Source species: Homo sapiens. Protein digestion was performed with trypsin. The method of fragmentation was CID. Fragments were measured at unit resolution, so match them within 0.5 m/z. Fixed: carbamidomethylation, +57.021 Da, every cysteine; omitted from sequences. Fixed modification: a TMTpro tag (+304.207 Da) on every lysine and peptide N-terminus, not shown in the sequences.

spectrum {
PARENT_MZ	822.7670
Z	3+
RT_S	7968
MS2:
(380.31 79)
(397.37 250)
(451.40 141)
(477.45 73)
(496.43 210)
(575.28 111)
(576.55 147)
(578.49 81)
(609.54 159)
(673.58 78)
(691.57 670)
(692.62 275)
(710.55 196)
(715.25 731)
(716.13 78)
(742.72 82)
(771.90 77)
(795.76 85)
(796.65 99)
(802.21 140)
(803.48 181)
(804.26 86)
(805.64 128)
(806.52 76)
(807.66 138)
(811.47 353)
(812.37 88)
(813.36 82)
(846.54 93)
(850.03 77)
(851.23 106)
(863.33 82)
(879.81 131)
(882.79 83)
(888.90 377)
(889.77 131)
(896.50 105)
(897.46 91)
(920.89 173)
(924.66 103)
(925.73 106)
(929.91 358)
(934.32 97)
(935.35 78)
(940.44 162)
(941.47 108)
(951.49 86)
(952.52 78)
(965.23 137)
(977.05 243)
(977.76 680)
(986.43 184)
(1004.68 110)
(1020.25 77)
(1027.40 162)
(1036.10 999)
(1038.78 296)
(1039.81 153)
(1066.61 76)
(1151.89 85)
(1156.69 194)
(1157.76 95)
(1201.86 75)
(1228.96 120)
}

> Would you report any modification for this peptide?
No, none.

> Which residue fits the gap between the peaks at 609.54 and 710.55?
It works out to 101.01, which fits threonine (T) (residue mass 101.05).

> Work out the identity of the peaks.
397.37 (y3), 496.43 (y4), 609.54 (y5), 710.55 (y6), 924.66 (y8), 1038.78 (y9), 1201.86 (y10), 888.90 (y15^2), 477.45 (b2), 578.49 (b3), 691.57 (b4), 1004.68 (b7), 1151.89 (b8), 715.25 (b10^2), 771.90 (b11^2), 929.91 (b14^2), 380.31 (y3-NH3), 673.58 (b4-H2O), 692.62 (b4 13C), 1039.81 (y9 13C)

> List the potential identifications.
{"ATTLPTDFNYNVDTLVQLH": "99%"}

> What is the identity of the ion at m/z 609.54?
Peak at m/z 609.54, assigned y5: the last 5 residues (LVQLH), charge 1+.

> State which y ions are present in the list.
y3, y4, y5, y6, y8, y9, y10 and y15.

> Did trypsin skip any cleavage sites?
None.